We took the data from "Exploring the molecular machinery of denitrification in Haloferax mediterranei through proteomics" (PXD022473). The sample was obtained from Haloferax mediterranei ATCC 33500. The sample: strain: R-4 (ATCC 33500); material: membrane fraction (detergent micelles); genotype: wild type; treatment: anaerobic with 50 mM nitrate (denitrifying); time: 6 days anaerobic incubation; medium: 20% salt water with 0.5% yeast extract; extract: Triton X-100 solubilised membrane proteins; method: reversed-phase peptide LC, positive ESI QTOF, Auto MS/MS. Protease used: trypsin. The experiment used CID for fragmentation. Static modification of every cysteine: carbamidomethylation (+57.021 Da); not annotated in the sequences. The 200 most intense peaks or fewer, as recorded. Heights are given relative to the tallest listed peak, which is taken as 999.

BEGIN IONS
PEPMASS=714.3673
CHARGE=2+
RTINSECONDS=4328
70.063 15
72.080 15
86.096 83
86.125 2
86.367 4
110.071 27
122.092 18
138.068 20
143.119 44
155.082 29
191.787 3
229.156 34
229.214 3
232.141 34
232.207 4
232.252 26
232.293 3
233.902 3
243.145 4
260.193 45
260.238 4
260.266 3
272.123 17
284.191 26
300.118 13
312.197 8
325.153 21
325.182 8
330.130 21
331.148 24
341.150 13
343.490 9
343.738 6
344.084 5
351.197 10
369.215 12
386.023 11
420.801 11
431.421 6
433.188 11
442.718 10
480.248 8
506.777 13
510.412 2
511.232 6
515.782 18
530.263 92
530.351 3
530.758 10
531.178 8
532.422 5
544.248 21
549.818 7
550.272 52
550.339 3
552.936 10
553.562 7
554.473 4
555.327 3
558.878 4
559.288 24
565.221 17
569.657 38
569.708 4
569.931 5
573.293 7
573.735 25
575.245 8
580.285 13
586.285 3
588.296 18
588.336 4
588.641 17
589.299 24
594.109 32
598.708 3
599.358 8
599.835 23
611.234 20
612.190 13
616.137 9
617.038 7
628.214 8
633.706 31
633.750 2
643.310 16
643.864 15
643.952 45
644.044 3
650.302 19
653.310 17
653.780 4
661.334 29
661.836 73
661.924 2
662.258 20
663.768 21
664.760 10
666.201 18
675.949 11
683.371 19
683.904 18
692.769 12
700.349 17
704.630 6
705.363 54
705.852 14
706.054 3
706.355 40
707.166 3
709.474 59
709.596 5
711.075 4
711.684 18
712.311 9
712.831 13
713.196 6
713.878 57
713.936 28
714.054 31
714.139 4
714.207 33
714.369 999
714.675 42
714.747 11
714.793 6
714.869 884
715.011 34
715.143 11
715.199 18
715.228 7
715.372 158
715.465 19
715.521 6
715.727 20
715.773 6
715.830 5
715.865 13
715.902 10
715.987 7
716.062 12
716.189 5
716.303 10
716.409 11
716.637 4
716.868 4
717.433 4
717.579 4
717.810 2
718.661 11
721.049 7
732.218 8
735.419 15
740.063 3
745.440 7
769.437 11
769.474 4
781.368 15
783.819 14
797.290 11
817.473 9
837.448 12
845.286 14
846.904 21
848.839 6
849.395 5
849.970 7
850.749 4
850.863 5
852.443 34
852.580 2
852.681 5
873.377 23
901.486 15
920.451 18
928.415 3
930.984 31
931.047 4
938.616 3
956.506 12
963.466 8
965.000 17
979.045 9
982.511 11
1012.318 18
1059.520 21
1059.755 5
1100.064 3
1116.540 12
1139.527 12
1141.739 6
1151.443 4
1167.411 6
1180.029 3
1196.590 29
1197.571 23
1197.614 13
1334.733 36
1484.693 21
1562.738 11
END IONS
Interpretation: no confident match
Observed mass: 1426.720 Da